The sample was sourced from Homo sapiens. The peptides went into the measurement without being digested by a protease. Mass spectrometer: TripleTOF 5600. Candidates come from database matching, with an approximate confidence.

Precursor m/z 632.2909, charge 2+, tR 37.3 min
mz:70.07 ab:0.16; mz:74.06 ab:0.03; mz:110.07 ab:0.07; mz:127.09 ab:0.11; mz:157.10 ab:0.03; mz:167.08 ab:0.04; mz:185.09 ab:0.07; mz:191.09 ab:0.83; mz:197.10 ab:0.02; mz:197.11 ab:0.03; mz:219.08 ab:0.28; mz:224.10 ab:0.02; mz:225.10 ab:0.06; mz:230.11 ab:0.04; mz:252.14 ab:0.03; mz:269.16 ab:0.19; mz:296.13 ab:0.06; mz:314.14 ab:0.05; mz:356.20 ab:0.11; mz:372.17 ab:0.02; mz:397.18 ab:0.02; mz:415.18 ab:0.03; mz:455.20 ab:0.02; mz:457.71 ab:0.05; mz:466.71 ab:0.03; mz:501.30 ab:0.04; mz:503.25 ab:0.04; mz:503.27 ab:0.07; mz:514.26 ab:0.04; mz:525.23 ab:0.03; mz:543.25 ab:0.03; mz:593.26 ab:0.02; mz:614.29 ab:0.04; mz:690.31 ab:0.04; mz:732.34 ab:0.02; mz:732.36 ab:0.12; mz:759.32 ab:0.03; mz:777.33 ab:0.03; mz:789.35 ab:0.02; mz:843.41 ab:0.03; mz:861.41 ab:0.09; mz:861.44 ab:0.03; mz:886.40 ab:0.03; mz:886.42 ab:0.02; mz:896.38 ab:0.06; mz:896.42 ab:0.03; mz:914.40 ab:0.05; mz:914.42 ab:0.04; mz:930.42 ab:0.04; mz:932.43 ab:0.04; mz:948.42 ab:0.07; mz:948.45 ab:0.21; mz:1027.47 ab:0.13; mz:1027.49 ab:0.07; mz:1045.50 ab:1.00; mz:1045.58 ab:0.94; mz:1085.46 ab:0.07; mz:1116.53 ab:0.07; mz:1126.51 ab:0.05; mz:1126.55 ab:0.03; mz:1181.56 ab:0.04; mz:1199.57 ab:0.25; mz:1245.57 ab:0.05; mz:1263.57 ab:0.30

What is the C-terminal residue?
Leucine or isoleucine, symbol L/I.

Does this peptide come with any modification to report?
Yes, as follows: oxidation on M1.

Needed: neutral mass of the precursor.
Using (m/z − 1.00728) × 2, the mass is 1262.567 Da.

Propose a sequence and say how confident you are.
1) M[Oxidation]APSETQFSHL - 99%

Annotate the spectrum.
y2 at 269.16; y3 at 356.20; y4 at 503.27; y6 at 732.36; y7 at 861.41; y8 at 948.45; y9 at 1045.50; y10 at 1116.53; b2 at 219.08; y5-NH3 at 614.29; y7-H2O at 843.41; y8-H2O at 930.42; y9-H2O at 1027.49; a2 at 191.09; precursor at 1263.57; PS-CO internal at 157.10; PS-H2O internal at 167.08; PS internal at 185.09; SH internal at 225.10; TQ internal at 230.11; PSE-H2O internal at 296.13; PSE internal at 314.14; FSH internal at 372.17; PSET internal at 415.18; PSETQF internal at 690.31; H immonium at 110.07

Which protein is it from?
Germinal center-associated signaling and motility protein (GCSAM, Q8N6F7), residues 168 to 178.